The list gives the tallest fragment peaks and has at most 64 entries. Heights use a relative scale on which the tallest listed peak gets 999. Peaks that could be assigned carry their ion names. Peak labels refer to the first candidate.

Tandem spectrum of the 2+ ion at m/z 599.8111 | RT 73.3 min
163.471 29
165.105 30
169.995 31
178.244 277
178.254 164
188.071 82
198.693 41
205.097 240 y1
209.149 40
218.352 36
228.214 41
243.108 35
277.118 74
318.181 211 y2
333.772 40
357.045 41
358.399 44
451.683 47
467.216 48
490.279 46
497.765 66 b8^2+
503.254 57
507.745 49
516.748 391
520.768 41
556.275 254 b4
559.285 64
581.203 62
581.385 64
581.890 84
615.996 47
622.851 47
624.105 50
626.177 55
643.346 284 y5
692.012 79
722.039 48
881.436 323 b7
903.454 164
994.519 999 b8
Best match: KTYYPEVLW (confidence 90%)
Mods: none; Formula: C60H83N11O15; Calculated mass: 1197.6070 Da; Backbone bonds with an ion: 3 of 8; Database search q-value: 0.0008; Taxon: Homo sapiens; Observed mass: 1197.608 Da; Order not fixed by the main ion series: K1-Y4, P5-V7

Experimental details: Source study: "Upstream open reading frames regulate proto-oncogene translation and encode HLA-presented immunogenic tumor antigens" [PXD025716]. Source species: Homo sapiens. Sample details: material: CD34-enriched hematopoietic progenitor cells from mobilized blood; clinical group: benign (no hematological malignancy); extract: HLA class I peptides (W6/32 immunoaffinity); method: nano-LC-MS/MS, Orbitrap Fusion Lumos, CID, positive. The peptides under study were measured in the absence of a protease digestion step. Fragmentation mode: CID.